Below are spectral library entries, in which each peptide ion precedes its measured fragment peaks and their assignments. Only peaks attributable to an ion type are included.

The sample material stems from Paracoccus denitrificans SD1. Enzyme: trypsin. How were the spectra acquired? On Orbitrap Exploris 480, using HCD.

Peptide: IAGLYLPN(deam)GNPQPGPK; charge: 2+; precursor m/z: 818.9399
pic 129.1021 intensité 5 = y1-H2O
pic 136.0757 intensité 12 = imm. Y
pic 147.1120 intensité 2 = y1
pic 157.1332 intensité 3 = a2
pic 185.1286 intensité 8 = b2
pic 242.1497 intensité 26 = b3
pic 249.1591 intensité 4 = int(LY-CO)
pic 277.1541 intensité 6 = int(LY)
pic 327.2391 intensité 12 = a4
pic 334.1758 intensité 10 = int(GLY)
pic 355.2340 intensité 10 = b4
pic 384.1486 intensité 4 = int(PN(deam)GN)
pic 390.2364 intensité 3 = int(LYL)
pic 398.2394 intensité 14 = y4
pic 405.2128 intensité 21 = int(AGLY)
pic 447.2611 intensité 6 = int(GLYL)
pic 490.3026 intensité 21 = a5
pic 503.7510 intensité 16 = y10++
pic 518.2969 intensité 29 = b5
pic 603.3875 intensité 5 = a6
pic 609.2635 intensité 9 = int(PN(deam)GNPQ)
pic 623.3500 intensité 10 = y6
pic 631.3798 intensité 4 = b6
pic 794.4155 intensité 9 = y8
pic 909.4426 intensité 11 = y9
pic 1006.4946 intensité 100 = y10
pic 1119.5815 intensité 10 = y11
pic 1282.6434 intensité 11 = y12
ID confidence: very high, 98%

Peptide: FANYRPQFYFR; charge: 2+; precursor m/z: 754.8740
pic 120.0809 intensité 74 = imm. F
pic 136.0757 intensité 55 = imm. Y
pic 158.0924 intensité 16 = y1-NH3
pic 175.1188 intensité 100 = y1
pic 191.1181 intensité 19 = a2
pic 219.1124 intensité 21 = b2
pic 305.1598 intensité 22 = a3
pic 333.1563 intensité 18 = b3
pic 652.3243 intensité 24 = b5
pic 746.3665 intensité 45 = prec-NH3++
pic 857.4273 intensité 99 = y6
pic 996.4948 intensité 24 = y7-NH3
pic 1024.4827 intensité 18 = b8
pic 1159.5597 intensité 20 = y8-NH3
pic 1187.5544 intensité 21 = b9
pic 1273.5962 intensité 16 = y9-NH3
pic 1306.6406 intensité 22 = a10
pic 1334.6317 intensité 22 = b10
ID confidence: very high, 99%

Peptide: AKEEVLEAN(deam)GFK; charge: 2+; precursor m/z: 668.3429
pic 120.0809 intensité 4 = imm. F
pic 129.1023 intensité 100 = y1-H2O
pic 130.0864 intensité 4 = y1-NH3
pic 147.1127 intensité 11 = y1
pic 183.1131 intensité 3 = b2-NH3
pic 200.1393 intensité 26 = b2
pic 229.1185 intensité 1 = int(EV)
pic 259.0930 intensité 2 = int(EE)
pic 294.1792 intensité 2 = y2
pic 311.1716 intensité 5 = b3-H2O
pic 329.1815 intensité 11 = b3
pic 351.2021 intensité 15 = y3
pic 358.1622 intensité 4 = int(EEV)
pic 430.2286 intensité 2 = a4
pic 458.2234 intensité 4 = b4
pic 466.2288 intensité 4 = y4
pic 471.2422 intensité 1 = int(EEVL)
pic 529.2992 intensité 3 = a5
pic 537.2649 intensité 10 = y5
pic 557.2929 intensité 4 = b5
pic 632.8239 intensité 12 = y11++
pic 648.2990 intensité 1 = y6-H2O
pic 659.3331 intensité 4 = prec-H2O++
pic 666.3098 intensité 12 = y6
pic 670.3783 intensité 2 = b6
pic 779.3917 intensité 21 = y7
pic 799.4221 intensité 1 = b7
pic 878.4597 intensité 15 = y8
pic 985.4800 intensité 1 = b9
pic 989.4901 intensité 3 = y9-H2O
pic 1007.5051 intensité 19 = y9
pic 1118.5322 intensité 7 = y10-H2O
pic 1136.5463 intensité 42 = y10
ID confidence: very high, 99%

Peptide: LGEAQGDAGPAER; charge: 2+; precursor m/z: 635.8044
pic 175.1190 intensité 30 = y1
pic 300.1531 intensité 18 = b3
pic 529.2682 intensité 22 = y5
pic 600.3023 intensité 20 = y6
pic 715.3259 intensité 27 = y7
pic 772.3589 intensité 100 = y8
pic 883.4009 intensité 19 = y9-NH3
pic 900.4182 intensité 25 = y9
pic 971.4507 intensité 19 = y10
ID confidence: very high, 99%

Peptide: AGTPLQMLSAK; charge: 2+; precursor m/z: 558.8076
pic 84.0450 intensité 18 = imm. Q-NH3
pic 84.0814 intensité 13 = imm. K-NH3
pic 86.0970 intensité 100 = imm. L/I
pic 101.0715 intensité 7 = a2
pic 104.0534 intensité 5 = imm. M
pic 129.0658 intensité 6 = b2
pic 129.1023 intensité 19 = y1-H2O
pic 130.0863 intensité 11 = y1-NH3
pic 147.1129 intensité 24 = y1
pic 159.0763 intensité 10 = int(GT)
pic 183.1491 intensité 19 = int(PL-CO)
pic 201.1231 intensité 5 = y2-NH3
pic 202.1174 intensité 4 = a3
pic 211.1441 intensité 11 = int(PL)
pic 218.1500 intensité 7 = y2
pic 230.1132 intensité 13 = b3
pic 305.1814 intensité 13 = y3
pic 339.2027 intensité 8 = int(PLQ)
pic 418.2646 intensité 7 = y4
pic 444.2543 intensité 69 = y8++
pic 470.2436 intensité 4 = int(PLQM)
pic 485.7727 intensité 30 = y9-H2O++
pic 494.7773 intensité 6 = y9++
pic 514.2847 intensité 11 = y10-H2O++
pic 549.3087 intensité 15 = y5
pic 660.3415 intensité 8 = y6-NH3
pic 677.3636 intensité 35 = y6
pic 790.4471 intensité 21 = y7
pic 887.5029 intensité 39 = y8
ID confidence: very high, 99%